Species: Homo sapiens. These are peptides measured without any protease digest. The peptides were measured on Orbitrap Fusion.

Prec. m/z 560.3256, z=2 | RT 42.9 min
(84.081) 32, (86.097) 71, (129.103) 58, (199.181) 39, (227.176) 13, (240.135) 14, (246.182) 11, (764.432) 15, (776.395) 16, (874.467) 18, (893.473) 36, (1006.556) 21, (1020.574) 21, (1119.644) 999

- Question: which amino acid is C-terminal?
  Valine (V).

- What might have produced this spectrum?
  LLEKDFQKV (near certain)

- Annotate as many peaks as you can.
  y2 = 246.182, y6 = 764.432, y7 = 893.473, y8 = 1006.556, b2 = 227.176, b7 = 874.467, a2 = 199.181, p = 1119.644, imm. K-NH3 = 84.081, imm. L/I = 86.097

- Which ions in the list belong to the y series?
  y2, y6, y7 and y8.

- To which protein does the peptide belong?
  Serine hydroxymethyltransferase, cytosolic (SHMT1, P34896), residues 413 to 421.

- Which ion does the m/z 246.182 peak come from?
  The ion y2 accounts for m/z 246.182: the last 2 residues (KV), charge 1+.